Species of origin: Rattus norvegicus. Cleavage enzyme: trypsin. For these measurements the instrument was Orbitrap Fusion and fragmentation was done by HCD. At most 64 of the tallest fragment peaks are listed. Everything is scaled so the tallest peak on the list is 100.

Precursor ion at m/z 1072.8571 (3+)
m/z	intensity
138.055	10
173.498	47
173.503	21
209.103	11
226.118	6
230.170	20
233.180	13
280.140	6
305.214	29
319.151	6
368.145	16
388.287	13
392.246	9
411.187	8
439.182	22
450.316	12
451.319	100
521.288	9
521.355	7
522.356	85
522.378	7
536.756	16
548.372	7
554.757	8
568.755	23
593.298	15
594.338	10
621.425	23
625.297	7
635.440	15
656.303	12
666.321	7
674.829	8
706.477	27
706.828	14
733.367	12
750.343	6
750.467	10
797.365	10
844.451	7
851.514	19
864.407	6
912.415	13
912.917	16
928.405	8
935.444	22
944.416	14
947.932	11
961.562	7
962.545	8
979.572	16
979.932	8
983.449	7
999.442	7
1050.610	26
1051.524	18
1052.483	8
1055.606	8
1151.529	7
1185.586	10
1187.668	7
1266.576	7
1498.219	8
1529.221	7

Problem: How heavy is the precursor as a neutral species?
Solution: Applying (m/z − 1.00728) × 3 yields 3215.549 Da.

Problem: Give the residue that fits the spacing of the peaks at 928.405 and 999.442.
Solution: They sit 71.037 apart, and that matches alanine (A) (residue mass 71.037).

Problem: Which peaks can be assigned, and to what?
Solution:
451.319,y1
522.356,y2
621.425,y3
750.467,y4
851.514,y5
979.572,y6
1050.610,y7
1187.668,y8
594.338,y8++
392.246,b1
521.288,b2
797.365,b4
928.405,b5
999.442,b6
568.755,b7++
625.297,b8++
706.828,b9++
750.343,b10++
944.416,b13++
979.932,b14++
961.562,y6-H2O
962.545,y6-NH3
733.367,b4-CH4SO
864.407,b5-CH4SO
935.444,b6-CH4SO
1185.586,b8-CH4SO
1051.524,p-CH4SO+++
209.103,int(AH)
280.140,int(AAH)
305.214,whole tag

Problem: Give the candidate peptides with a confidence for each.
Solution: (+304.21)-SEM(+15.99)EMAHLYSLC(+57.02)DAAHAQTEVAK(+304.21), probable, 95%